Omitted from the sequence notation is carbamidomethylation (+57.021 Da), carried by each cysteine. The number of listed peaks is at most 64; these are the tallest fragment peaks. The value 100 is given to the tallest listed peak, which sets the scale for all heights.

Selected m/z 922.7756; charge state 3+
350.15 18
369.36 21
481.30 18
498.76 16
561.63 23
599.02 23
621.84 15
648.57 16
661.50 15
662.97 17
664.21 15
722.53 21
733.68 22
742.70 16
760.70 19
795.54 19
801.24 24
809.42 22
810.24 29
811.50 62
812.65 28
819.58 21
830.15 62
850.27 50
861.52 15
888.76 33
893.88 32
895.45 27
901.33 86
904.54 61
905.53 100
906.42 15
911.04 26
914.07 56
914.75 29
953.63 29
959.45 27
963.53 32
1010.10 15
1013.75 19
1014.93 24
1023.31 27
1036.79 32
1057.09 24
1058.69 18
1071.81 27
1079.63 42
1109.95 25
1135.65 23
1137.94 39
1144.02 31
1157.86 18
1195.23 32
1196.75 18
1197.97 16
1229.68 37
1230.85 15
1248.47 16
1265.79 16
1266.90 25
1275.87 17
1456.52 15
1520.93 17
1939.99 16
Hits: {"FACNGTVIEHPEYGEVIQLQGDQR[Label:13C(6)]": "90%"}
PTMs: a heavy SILAC label on R24 | Chemical formula: C113[13C]6H182N34O40S | Calculated monoisotopic mass: 2765.3175 Da | Mass error: -4.5 ppm | Explained intensity: 23% | Cleavages seen: 9 of 23 | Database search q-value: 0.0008 | Measured neutral mass: 2765.305 Da
Peak annotations:
350.15 18 ?
369.36 21 ?
481.30 18 y4
498.76 16 ?
561.63 23 ?
599.02 23 ?
621.84 15 ?
648.57 16 ?
661.50 15 ?
662.97 17 ?
664.21 15 ?
722.53 21 y6
733.68 22 ?
742.70 16 ?
760.70 19 ?
795.54 19 ?
801.24 24 ?
809.42 22 ?
810.24 29 ?
811.50 62 ?
812.65 28 ?
819.58 21 y14^2
830.15 62 ?
850.27 50 y7 or y22^3
861.52 15 ?
888.76 33 ?
893.88 32 b16-H2O^2 or b16-NH3^2
895.45 27 ?
901.33 86 ?
904.54 61 ?
905.53 100 ?
906.42 15 ?
911.04 26 ?
914.07 56 ?
914.75 29 ?
953.63 29 ?
959.45 27 ?
963.53 32 y8
1010.10 15 ?
1013.75 19 ?
1014.93 24 ?
1023.31 27 b18^2
1036.79 32 ?
1057.09 24 ?
1058.69 18 y18^2
1071.81 27 ?
1079.63 42 b19^2
1109.95 25 ?
1135.65 23 ?
1137.94 39 y20^2
1144.02 31 b20^2
1157.86 18 ?
1195.23 32 ?
1196.75 18 ?
1197.97 16 ?
1229.68 37 b22^2
1230.85 15 ?
1248.47 16 y11
1265.79 16 y22-H2O^2
1266.90 25 ?
1275.87 17 ?
1456.52 15 ?
1520.93 17 ?
1939.99 16 ?

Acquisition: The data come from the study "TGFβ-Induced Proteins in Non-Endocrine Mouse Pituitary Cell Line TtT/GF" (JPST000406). Sample organism: Mus musculus. Sample conditions: strain: TtT/GF; material: cultured cells; silac mix: vehicle (light) and TGFβ (heavy); fraction: fraction 3. Peptides were produced with trypsin as the protease. Note that the instrument was LTQ Orbitrap. MS2 resolution: low (0.5 m/z tolerance).